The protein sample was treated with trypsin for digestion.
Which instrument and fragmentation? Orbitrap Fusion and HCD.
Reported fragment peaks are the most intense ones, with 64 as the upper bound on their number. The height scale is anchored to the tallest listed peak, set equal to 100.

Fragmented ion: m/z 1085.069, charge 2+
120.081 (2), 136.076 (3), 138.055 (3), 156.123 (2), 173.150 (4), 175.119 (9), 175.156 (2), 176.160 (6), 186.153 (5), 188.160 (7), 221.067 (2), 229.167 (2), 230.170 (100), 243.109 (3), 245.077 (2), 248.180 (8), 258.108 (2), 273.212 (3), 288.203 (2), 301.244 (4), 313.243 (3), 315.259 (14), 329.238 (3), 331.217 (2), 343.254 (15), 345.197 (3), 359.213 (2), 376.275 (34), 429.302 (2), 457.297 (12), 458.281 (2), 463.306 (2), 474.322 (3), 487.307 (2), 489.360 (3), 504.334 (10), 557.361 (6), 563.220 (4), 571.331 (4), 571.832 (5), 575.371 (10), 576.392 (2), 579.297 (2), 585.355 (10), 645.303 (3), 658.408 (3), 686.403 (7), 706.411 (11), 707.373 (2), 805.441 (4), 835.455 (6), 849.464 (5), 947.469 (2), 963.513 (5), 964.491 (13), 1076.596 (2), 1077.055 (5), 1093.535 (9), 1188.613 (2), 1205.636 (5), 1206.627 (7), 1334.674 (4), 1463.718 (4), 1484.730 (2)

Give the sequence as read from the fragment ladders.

At charge 2+, a precursor m/z of 1085.069 gives a neutral mass of 2168.123 Da.

The y series is read from the C-terminus and starts from water plus a proton (19.018):
y1 376.275: +357.257 = K(+229.16)
y2 504.334: +128.059 = Q
y3 575.371: +71.037 = A
y4 706.411: +131.040 = M
y5 835.455: +129.044 = E
y6 963.513: +128.058 = Q
y7 1076.596: +113.083 = L/I
y8 1205.636: +129.040 = E
Delta (MH+ - last y): 963.49 = a gap (residues unknown)

The b ladder begins at 1.007 (a proton) and is read from the N-terminus:
b1 343.254: +342.247 = L/I with the terminal +229.16
b2 457.297: +114.043 = N
b3 585.355: +128.058 = Q
b4 686.403: +101.048 = T
b5 849.464: +163.061 = Y
b6 964.491: +115.027 = D
b7 1093.535: +129.044 = E
b8 1206.627: +113.092 = L/I
b9 1334.674: +128.047 = Q
b10 1463.718: +129.044 = E

The spectrum matches (+229.16)-INQTYDELQEMAQK(+229.16), whose calculated mass is 2168.119 Da. The mass differences alone cannot distinguish L from I.

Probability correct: 0.99
Fragment ions: {"376.275": "y1", "504.334": "y2", "575.371": "y3", "706.411": "y4", "835.455": "y5", "963.513": "y6", "1076.596": "y7", "1205.636": "y8", "343.254": "b1", "457.297": "b2", "585.355": "b3", "686.403": "b4", "849.464": "b5", "964.491": "b6", "1093.535": "b7", "1206.627": "b8", "1334.674": "b9", "1463.718": "b10", "487.307": "y2-17", "947.469": "b6-17", "1188.613": "b8-18", "315.259": "a1", "429.302": "a2", "557.361": "a3", "658.408": "a4", "243.109": "internal-NQ", "245.077": "internal-DE", "258.108": "internal-QE", "136.076": "imm. Y", "230.170": "intact tag"}